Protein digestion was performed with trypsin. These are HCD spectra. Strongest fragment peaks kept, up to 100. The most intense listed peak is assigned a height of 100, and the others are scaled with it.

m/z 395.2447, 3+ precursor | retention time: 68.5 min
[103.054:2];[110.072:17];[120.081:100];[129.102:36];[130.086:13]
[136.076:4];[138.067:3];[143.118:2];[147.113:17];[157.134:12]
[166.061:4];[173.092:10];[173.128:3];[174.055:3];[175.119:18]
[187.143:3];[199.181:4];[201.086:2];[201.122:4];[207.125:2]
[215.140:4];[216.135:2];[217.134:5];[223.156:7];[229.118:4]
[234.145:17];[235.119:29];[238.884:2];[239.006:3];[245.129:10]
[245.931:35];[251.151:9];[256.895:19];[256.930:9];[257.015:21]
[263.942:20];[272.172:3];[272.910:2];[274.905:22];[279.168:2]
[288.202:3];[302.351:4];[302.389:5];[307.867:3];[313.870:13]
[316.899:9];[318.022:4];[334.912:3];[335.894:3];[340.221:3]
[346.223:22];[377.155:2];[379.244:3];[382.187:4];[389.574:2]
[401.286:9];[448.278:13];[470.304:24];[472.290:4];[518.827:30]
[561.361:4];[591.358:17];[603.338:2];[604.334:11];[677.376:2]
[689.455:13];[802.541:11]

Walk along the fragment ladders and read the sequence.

Charge 3+ and m/z 395.2447 put the neutral mass of the precursor at 1182.712 Da.

y-ion ladder, read starting at the C-terminus, from H2O plus a proton (19.018):
y1 147.113: +128.095 = K
y2 234.145: +87.032 = S
y4 448.278: +214.133 = a gap that fits L/I + T (order open)
y5 561.361: +113.083 = L/I
y6 689.455: +128.094 = K
y7 802.541: +113.086 = L/I
Spacing between the final y ion and MH+: 381.18 = an unread stretch

b ladder, read from the N-terminal end, beginning with a proton (1.007):
b2 245.129: +244.122 = a gap that fits F + P, or L/I + M (order open)
b3 382.187: +137.058 = H

From these steps alone: <244.122>HLKL<214.133>SK. Leu and Ile weigh the same, so both are written L.

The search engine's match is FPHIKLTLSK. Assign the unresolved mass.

244.122 = FP (calculated 244.121)
214.133 = TL (calculated 214.132)
Total: 1182.712 Da calculated, 1182.712 Da from the precursor.

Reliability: confident
Labelled peaks:
* 110.072 = immonium H
* 120.081 = immonium F
* 129.102 = y1-H2O
* 130.086 = y1-NH3
* 147.113 = y1
* 173.128 = int. LS-CO
* 187.143 = int. LT-CO
* 201.122 = int. LS
* 207.125 = int. PH-CO
* 215.140 = int. LT
* 216.135 = y2-H2O
* 217.134 = a2
* 223.156 = int. HI-CO
* 234.145 = y2
* 235.119 = int. PH
* 245.129 = b2
* 251.151 = int. HI
* 313.870 = y8^3
* 346.223 = y9^3
* 379.244 = int. HIK
* 382.187 = b3
* 389.574 = p-NH3^3
* 448.278 = y4
* 470.304 = y8^2
* 518.827 = y9^2
* 561.361 = y5
* 689.455 = y6
* 802.541 = y7